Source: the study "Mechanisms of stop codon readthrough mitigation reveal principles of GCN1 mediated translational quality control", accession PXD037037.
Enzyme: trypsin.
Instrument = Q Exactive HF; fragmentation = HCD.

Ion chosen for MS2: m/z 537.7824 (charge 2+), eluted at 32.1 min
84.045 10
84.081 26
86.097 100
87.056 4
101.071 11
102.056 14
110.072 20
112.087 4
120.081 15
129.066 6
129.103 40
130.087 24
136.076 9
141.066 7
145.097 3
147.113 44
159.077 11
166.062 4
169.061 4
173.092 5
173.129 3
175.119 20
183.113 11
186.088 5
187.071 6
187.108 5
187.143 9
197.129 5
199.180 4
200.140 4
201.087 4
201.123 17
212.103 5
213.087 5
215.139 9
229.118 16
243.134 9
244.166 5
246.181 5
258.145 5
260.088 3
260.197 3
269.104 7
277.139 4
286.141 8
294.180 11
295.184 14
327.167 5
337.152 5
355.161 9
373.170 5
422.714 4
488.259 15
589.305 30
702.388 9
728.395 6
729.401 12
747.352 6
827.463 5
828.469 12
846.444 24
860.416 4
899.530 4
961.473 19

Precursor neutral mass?
The neutral mass is 1073.550 Da, from (m/z − 1.00728) × 2.

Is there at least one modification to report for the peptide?
Modifications to report: none.

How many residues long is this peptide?
Length: 10 residues.

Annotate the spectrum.
84.05 (Imm-Q-NH3), 86.10 (Imm-L/I), 101.07 (Imm-Q), 112.09 (Imm-R-NH3), 175.12 (y1), 201.12 (a2), 229.12 (b2), 258.15 (a3), 260.09 (int. DGS), 286.14 (b3), 355.16 (b4-H2O), 373.17 (b4), 488.26 (y4), 589.31 (y5), 702.39 (y6), 846.44 (y8), 961.47 (y9)

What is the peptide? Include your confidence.
IDGSITGQQR
Certainty: 99%
Lower-ranked matches: none close

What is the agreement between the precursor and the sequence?
The theoretical value, m/z 537.7805, yields a relative error of +3.5 ppm.